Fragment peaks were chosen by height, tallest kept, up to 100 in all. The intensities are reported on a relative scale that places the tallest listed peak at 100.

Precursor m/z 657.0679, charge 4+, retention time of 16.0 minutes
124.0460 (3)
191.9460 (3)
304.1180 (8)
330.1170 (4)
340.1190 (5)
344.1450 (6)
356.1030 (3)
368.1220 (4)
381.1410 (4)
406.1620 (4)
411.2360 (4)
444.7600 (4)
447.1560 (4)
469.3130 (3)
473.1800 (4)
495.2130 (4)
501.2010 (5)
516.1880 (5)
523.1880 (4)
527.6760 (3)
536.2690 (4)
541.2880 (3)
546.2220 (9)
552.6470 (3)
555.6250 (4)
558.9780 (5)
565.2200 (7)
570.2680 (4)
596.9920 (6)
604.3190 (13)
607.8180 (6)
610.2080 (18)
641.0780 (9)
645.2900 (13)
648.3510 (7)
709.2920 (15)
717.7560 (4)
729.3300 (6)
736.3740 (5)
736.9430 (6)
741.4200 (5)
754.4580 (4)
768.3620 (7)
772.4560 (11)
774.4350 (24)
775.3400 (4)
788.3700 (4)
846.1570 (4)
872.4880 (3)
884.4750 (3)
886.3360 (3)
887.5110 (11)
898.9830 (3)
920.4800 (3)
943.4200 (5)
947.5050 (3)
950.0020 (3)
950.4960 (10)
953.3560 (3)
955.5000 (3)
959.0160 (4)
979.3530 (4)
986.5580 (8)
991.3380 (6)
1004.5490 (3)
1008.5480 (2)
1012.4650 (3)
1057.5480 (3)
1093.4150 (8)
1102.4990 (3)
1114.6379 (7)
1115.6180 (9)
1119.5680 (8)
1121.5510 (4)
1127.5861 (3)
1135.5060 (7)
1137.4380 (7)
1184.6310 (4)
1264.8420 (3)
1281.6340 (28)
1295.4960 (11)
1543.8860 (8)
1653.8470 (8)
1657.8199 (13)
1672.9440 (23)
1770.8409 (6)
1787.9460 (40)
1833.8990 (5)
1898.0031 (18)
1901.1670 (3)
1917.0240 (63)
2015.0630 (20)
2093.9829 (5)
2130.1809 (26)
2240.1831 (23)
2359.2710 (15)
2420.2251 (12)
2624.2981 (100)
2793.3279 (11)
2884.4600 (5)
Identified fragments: y5 (604.3190), y7 (774.4350), y8 (887.5110), y9 (986.5580), y10 (1114.6379), y13 2+ (736.9430), y14 (1543.8860), y14 2+ (772.4560), y15 (1672.9440), y16 (1787.9460), y17 (1917.0240), y17 2+ (959.0160), y18 2+ (1008.5480), y19 (2130.1809), b3 (368.1220), b5 (610.2080), b6 (709.2920), b8 (953.3560), y17-H2O 2+ (950.0020), y17-NH3 2+ (950.4960), y20-H2O (2240.1831), b5-CH4SO (546.2220), b6-CH4SO (645.2900), b16-H2O (1833.8990), a3 (340.1190), precursor-CH4SO 4+ (641.0780), internal VED (344.1450), internal VEDE (473.1800)
Top candidate: M(+15.99)GYQNVEDEAETKKVLGLQDTIK
How sure: 90%
PTMs: oxidation on M1
Formula: C112H185N29O41S
Monoisotopic mass: 2624.3003 Da
Error: -22.0 ppm
Share of listed intensity explained: 42%
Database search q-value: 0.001
Source protein: Paralemmin-1 (Palm, Q920Q0)
Order taken from the database: M1-Y3, E11-K13, G17-L18, Q19-K23

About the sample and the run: The sample was taken from Rattus norvegicus. Conditions of this sample: material: striatal slice releasate; extract: C18 microbead capture. Which protease was used? None; the peptides were measured undigested. Spectra from timsTOF Pro 2.